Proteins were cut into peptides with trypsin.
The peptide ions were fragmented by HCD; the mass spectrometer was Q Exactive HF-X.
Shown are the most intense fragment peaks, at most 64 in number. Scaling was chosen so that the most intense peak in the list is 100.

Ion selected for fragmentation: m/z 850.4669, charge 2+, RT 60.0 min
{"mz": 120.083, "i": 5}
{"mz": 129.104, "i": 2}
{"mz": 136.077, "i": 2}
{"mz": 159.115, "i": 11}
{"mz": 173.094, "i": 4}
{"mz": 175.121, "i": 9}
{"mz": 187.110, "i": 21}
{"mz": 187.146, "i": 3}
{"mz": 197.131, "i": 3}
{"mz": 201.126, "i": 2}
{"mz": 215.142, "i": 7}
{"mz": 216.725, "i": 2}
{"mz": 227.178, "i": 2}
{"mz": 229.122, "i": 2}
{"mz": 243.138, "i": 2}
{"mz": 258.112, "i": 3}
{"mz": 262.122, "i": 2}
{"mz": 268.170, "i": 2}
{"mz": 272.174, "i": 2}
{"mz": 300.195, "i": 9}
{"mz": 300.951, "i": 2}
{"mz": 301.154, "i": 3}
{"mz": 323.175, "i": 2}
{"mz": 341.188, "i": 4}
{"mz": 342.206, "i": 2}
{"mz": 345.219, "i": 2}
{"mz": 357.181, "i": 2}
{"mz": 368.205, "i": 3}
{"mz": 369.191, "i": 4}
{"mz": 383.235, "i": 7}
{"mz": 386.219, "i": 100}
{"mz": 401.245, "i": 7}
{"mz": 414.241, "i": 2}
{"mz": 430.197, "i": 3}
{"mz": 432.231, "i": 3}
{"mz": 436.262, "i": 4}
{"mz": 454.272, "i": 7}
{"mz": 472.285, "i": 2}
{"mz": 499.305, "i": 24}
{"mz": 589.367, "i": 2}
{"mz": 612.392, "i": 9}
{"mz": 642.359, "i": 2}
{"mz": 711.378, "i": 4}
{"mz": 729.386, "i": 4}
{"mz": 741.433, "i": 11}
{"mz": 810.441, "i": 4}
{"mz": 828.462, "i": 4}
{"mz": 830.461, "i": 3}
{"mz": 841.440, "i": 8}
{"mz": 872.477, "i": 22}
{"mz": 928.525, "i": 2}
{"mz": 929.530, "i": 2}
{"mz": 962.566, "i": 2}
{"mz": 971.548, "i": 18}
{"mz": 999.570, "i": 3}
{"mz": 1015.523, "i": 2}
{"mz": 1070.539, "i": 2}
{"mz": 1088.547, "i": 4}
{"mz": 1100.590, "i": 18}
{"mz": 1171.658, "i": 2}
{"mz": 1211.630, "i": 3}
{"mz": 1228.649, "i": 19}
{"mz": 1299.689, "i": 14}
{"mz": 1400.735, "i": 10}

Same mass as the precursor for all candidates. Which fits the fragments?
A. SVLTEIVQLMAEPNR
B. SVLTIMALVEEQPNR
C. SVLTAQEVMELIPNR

Choice C, SVLTAQEVMELIPNR. Matched b and y ion counts: 7 for A, 7 for B and 18 for C.

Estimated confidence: almost certain
Fragment assignments:
m/z 159.115: a2
m/z 173.094: int. TA
m/z 175.121: y1
m/z 187.110: b2
m/z 187.146: int. LT-CO
m/z 197.131: int. LT-H2O
m/z 201.126: int. EV-CO
m/z 215.142: int. LT
m/z 227.178: int. LI
m/z 229.122: int. EV
m/z 243.138: int. EL
m/z 258.112: int. QE
m/z 300.195: b3
m/z 301.154: int. TAQ
m/z 357.181: int. QEV
m/z 369.191: y3-NH3
m/z 383.235: b4-H2O
m/z 386.219: y3
m/z 401.245: b4
m/z 414.241: int. LTAQ
m/z 430.197: int. TAQE
m/z 454.272: b5-H2O
m/z 472.285: b5
m/z 499.305: y4
m/z 612.392: y5
m/z 711.378: b7-H2O
m/z 729.386: b7
m/z 741.433: y6
m/z 810.441: b8-H2O
m/z 828.462: b8
m/z 872.477: y7
m/z 971.548: y8
m/z 1070.539: b10-H2O
m/z 1088.547: b10
m/z 1100.590: y9
m/z 1211.630: y10-NH3
m/z 1228.649: y10
m/z 1299.689: y11
m/z 1400.735: y12